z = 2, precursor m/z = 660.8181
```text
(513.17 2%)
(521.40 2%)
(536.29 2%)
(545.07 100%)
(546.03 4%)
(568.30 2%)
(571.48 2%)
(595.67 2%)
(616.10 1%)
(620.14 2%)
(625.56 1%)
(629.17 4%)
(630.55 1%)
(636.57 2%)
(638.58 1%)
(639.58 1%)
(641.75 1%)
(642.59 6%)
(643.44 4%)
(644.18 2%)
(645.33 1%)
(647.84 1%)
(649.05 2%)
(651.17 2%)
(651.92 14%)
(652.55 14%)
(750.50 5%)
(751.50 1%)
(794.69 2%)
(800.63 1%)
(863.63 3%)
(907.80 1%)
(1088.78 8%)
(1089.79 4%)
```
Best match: MTPQINDQVM[Oxidation]K 99%
Formula: C54H93N15O19S2
Error: +0.2 ppm
Bonds covered: 4 of 10
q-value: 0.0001
Measured neutral mass: 1319.622 Da
Interpreted peaks:
- 545.07: y9++
- 571.48: b5
- 595.67: y10++
- 651.92: p-H2O++
- 750.50: y6
- 751.50: y6 isotope
- 863.63: y7
- 1088.78: y9
- 1089.79: y9 isotope

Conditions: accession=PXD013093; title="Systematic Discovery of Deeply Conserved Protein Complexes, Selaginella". The sample was taken from Selaginella moellendorffii. Proteins were proteolysed with trypsin. Instrument of acquisition: Orbitrap Fusion Lumos. Fragments were measured at unit resolution, so match them within 0.5 m/z.